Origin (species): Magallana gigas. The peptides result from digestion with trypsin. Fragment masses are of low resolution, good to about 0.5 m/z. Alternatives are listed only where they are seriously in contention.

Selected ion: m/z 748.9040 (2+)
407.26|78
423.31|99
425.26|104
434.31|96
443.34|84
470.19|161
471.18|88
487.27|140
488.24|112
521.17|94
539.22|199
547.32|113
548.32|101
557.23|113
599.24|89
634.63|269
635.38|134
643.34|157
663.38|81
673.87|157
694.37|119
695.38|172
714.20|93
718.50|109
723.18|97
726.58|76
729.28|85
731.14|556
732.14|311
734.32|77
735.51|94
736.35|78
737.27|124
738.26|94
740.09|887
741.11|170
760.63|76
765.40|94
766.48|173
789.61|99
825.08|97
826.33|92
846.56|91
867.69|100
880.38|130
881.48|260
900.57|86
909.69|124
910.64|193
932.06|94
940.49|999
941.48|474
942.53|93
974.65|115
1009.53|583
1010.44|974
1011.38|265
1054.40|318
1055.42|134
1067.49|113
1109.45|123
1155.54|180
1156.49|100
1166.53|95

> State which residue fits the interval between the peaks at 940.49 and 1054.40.
The peaks are 113.91 apart, matching asparagine (N) with residue mass 114.04.

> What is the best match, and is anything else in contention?
EVLTNPVTGYYIK, 99%

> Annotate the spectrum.
y8	940.49
precursor-H2O++	740.09
y8 M+1	941.48
y9	1054.40
b5-H2O	539.22
y10	1155.54
y5	643.34
y9 M+1	1055.42
b5	557.23
b4-H2O	425.26
y10 M+1	1156.49
y3	423.31
b4	443.34
y6-H2O	726.58